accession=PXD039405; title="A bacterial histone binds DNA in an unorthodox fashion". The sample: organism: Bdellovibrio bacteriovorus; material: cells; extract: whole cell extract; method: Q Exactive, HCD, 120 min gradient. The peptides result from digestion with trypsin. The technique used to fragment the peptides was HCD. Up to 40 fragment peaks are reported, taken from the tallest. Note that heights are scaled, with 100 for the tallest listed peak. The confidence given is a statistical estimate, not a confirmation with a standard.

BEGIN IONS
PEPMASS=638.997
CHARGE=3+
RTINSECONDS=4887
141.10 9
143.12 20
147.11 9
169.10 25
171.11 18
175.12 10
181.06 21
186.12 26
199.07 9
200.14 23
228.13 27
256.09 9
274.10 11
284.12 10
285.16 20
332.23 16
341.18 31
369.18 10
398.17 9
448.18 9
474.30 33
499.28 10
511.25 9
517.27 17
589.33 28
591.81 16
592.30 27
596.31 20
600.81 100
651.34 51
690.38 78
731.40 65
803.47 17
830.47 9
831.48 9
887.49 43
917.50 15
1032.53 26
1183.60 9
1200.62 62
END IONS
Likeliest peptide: ESGLNITPADNLTDAAK(cam)K (prob. 85%)
Intensity explained: 74% | Bond coverage: 11 of 17 | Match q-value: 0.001 | Protein match: Succinate--CoA ligase [ADP-forming] subunit beta (sucC, Q6MGW1) | Neutral mass: 1913.969 Da | Residues whose order the peaks leave open: E1-G3, L4-I6, P8-A9
Ions assigned: {"y11(2+)": 600.81, "y6": 690.38, "y11": 1200.62, "y12(2+)": 651.34, "y4": 474.30, "y5": 589.33, "int LN": 228.13, "y11-17(2+)": 592.30, "y9": 1032.53, "int PA": 169.10, "int LN-28": 200.14, "int GL-28": 143.12, "int GLN": 285.16, "b6-18": 596.31, "int GL": 171.11, "y7": 803.47, "y11-18(2+)": 591.81, "y2": 332.23, "y8": 917.50, "b3": 274.10, "int PAD": 284.12, "b4-18": 369.18, "int PADNL": 511.25, "y1": 147.11, "b2-18": 199.07, "int PA-28": 141.10, "int PADN": 398.17, "b3-18": 256.09, "y11-17": 1183.60}